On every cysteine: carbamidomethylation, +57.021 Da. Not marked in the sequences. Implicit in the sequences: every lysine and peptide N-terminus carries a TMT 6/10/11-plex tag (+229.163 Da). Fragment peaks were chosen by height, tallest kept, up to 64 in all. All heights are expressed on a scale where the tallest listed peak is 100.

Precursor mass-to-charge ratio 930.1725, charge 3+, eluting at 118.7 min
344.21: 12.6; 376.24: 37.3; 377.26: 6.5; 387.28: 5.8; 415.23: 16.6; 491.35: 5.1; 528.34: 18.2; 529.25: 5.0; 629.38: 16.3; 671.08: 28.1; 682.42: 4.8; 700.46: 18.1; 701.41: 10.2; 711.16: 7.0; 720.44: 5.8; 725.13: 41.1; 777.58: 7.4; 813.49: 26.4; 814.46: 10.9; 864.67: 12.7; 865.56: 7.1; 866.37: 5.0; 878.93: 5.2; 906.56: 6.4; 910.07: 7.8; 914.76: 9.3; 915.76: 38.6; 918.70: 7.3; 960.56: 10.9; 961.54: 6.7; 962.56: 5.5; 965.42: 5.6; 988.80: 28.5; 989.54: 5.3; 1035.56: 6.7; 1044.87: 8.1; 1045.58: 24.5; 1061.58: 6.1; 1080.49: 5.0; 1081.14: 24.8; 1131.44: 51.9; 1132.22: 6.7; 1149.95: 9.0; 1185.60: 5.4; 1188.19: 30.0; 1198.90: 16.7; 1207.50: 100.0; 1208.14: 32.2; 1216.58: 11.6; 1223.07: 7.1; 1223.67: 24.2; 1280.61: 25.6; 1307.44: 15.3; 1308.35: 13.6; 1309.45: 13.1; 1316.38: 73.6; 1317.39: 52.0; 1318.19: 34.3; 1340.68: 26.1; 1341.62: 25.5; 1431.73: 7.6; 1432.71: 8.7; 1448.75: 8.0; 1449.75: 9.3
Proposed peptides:
1. NALTALFTSSGRPPSQPNTQDK	confident
Modifications: only the fixed ones | Chemical formula: C115[13C]8H200N32[15N]2O39 | Theoretical neutral mass: 2787.4921 Da | Error: +1.3 ppm | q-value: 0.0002 | Taxon: Homo sapiens
Peak labels: b1 = 344.21 | y1 = 376.24 | y1 13C = 377.26 | a2 = 387.28 | b2 = 415.23 | y2 = 491.35 | b3 = 528.34 | b3 13C = 529.25 | b4 = 629.38 | y10^2 = 671.08 | b5-H2O = 682.42 | b5 = 700.46 | b5 13C = 701.41 | y4 = 720.44 | b12^2 = 725.13 | y12^2 = 777.58 | b6 = 813.49 | b6 13C = 814.46 | y14^2 = 864.67 | y15^2 = 914.76 | b7 = 960.56 | b7 13C = 961.54 | y16^2 = 988.80 | y17^2 = 1044.87 | b8 = 1061.58 | y18^2 = 1080.49 | y19^2 = 1131.44 | b20^2 = 1149.95 | b21^2 = 1207.50 | y21^2 = 1223.07 | y10 = 1340.68 | y10 13C = 1341.62 | b12-NH3 = 1431.73 | b12 = 1448.75

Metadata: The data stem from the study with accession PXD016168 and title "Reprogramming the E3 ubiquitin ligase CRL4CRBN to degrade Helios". In terms of species, the sample is from Homo sapiens. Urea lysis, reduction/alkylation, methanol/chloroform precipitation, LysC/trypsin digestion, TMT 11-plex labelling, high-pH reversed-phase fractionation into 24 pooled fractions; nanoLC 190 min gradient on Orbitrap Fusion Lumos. Conditions of this sample: run type: fraction series; strain: Jurkat; material: cells; health: T-cell acute lymphoblastic leukemia cell line; time: 4 hours; tmt channels: vehicle (DMSO) x3, ALV1 1 µM, ALV2 1 µM; fraction: 4. Digestion of the proteins employed trypsin. Peptides were fragmented with CID and the spectra were recorded on Orbitrap Fusion Lumos. Fragment tolerance: 0.5 m/z.